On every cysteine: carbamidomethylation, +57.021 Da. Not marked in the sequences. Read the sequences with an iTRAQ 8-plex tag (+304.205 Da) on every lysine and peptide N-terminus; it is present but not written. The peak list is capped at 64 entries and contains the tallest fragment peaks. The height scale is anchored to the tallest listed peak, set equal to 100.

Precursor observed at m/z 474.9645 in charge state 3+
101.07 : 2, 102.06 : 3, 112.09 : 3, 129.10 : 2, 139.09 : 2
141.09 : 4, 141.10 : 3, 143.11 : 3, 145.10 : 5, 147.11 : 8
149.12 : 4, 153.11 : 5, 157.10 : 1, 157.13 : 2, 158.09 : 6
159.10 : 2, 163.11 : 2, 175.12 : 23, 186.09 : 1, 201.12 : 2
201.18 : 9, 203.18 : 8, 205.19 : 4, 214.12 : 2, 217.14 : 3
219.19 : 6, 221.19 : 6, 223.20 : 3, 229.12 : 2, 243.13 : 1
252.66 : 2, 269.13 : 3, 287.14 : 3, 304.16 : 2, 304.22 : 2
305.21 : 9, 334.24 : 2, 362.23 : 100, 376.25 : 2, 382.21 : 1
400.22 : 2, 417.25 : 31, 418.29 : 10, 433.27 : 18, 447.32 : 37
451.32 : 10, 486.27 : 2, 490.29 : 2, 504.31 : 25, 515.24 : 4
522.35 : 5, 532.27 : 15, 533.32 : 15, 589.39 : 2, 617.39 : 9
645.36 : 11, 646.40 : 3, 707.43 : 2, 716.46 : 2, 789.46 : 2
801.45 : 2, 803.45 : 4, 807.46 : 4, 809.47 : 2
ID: QAIVNAAK
Probability correct: 0.99
PTMs: only the fixed ones
Molecular formula: C49[13C]14H111N17[15N]2O17
Calculated monoisotopic mass: 1421.8816 Da
Intensity explained: 18%
Order not fixed by the main ion series: N5-A6
Annotation:
101.07 : 2 <Imm-Q>, 102.06 : 3 <n/a>, 112.09 : 3 <n/a>, 129.10 : 2 <n/a>, 139.09 : 2 <n/a>
141.09 : 4 <n/a>, 141.10 : 3 <n/a>, 143.11 : 3 <n/a>, 145.10 : 5 <n/a>, 147.11 : 8 <n/a>
149.12 : 4 <n/a>, 153.11 : 5 <n/a>, 157.10 : 1 <n/a>, 157.13 : 2 <n/a>, 158.09 : 6 <n/a>
159.10 : 2 <n/a>, 163.11 : 2 <n/a>, 175.12 : 23 <n/a>, 186.09 : 1 <n/a>, 201.12 : 2 <n/a>
201.18 : 9 <n/a>, 203.18 : 8 <n/a>, 205.19 : 4 <n/a>, 214.12 : 2 <n/a>, 217.14 : 3 <n/a>
219.19 : 6 <n/a>, 221.19 : 6 <n/a>, 223.20 : 3 <n/a>, 229.12 : 2 <n/a>, 243.13 : 1 <n/a>
252.66 : 2 <n/a>, 269.13 : 3 <n/a>, 287.14 : 3 <n/a>, 304.16 : 2 <n/a>, 304.22 : 2 <n/a>
305.21 : 9 <tag ion>, 334.24 : 2 <n/a>, 362.23 : 100 <n/a>, 376.25 : 2 <n/a>, 382.21 : 1 <n/a>
400.22 : 2 <n/a>, 417.25 : 31 <n/a>, 418.29 : 10 <n/a>, 433.27 : 18 <b1>, 447.32 : 37 <n/a>
451.32 : 10 <y1>, 486.27 : 2 <n/a>, 490.29 : 2 <n/a>, 504.31 : 25 <b2>, 515.24 : 4 <n/a>
522.35 : 5 <y2>, 532.27 : 15 <n/a>, 533.32 : 15 <n/a>, 589.39 : 2 <a3>, 617.39 : 9 <b3>
645.36 : 11 <n/a>, 646.40 : 3 <n/a>, 707.43 : 2 <y4>, 716.46 : 2 <b4>, 789.46 : 2 <n/a>
801.45 : 2 <n/a>, 803.45 : 4 <n/a>, 807.46 : 4 <n/a>, 809.47 : 2 <n/a>

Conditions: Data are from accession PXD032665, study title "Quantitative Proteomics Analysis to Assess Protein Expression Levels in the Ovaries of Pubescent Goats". The sample was sourced from Capra hircus. Conditions of this sample: strain: Anhui white goat; material: ovary; itraq mix: prepubertal and pubertal ovaries. Enzymatic digestion was performed using trypsin. Source instrument: Q Exactive HF.